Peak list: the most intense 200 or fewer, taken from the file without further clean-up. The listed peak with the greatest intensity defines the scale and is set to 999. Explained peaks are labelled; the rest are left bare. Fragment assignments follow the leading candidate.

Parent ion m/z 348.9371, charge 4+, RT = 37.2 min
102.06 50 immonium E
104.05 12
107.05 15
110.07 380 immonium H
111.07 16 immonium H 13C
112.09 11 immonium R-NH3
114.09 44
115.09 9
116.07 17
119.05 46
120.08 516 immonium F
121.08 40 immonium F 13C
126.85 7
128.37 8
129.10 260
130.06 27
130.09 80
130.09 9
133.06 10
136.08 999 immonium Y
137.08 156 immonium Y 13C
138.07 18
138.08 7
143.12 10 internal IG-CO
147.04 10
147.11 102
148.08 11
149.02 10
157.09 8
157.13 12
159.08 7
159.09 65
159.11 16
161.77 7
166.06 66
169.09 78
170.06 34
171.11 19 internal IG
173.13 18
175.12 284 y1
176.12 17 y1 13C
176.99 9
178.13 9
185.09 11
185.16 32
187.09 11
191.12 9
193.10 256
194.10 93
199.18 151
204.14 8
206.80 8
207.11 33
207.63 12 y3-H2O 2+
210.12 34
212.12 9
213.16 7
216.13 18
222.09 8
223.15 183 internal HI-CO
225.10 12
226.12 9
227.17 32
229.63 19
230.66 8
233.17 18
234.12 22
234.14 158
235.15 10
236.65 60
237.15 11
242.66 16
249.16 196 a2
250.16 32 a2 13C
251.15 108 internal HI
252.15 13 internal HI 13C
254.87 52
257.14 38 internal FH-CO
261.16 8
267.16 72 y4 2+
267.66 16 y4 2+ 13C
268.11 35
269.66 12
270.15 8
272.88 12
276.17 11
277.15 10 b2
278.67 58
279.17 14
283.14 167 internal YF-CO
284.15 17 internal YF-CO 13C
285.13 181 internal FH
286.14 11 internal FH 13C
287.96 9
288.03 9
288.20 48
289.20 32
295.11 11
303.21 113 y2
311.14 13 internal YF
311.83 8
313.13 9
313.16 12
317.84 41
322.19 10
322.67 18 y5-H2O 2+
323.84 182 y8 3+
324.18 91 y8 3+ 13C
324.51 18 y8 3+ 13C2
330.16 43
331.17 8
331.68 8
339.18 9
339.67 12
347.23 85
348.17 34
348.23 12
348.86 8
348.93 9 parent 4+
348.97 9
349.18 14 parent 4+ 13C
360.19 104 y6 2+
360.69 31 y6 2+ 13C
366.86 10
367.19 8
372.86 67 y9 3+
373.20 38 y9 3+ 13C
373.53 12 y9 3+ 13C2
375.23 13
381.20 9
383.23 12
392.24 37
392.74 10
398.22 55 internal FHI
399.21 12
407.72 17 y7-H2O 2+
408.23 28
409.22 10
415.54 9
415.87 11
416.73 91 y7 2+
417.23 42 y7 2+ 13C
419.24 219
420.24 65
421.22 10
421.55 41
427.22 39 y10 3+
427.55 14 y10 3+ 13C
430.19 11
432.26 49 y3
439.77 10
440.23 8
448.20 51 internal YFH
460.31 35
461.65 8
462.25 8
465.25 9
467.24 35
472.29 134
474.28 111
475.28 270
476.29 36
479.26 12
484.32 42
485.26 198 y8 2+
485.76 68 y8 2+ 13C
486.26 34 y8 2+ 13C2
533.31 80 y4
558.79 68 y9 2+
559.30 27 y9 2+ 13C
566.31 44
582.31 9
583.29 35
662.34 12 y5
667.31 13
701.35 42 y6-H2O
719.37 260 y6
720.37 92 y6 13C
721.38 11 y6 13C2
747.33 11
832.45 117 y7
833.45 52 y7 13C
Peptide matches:
- LYFHIGETEKR (confidence 99%)
Modifications: none | Precursor error: -0.3 ppm | Protein: Transmembrane emp24 domain-containing protein 4 (TMED4, Q7Z7H5) | Position in protein: 30-40 | Order not fixed by the main ion series: none

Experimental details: The biological material was derived from Homo sapiens. Recorded for this sample: material: ejaculated spermatozoa. The experiment used HCD for fragmentation.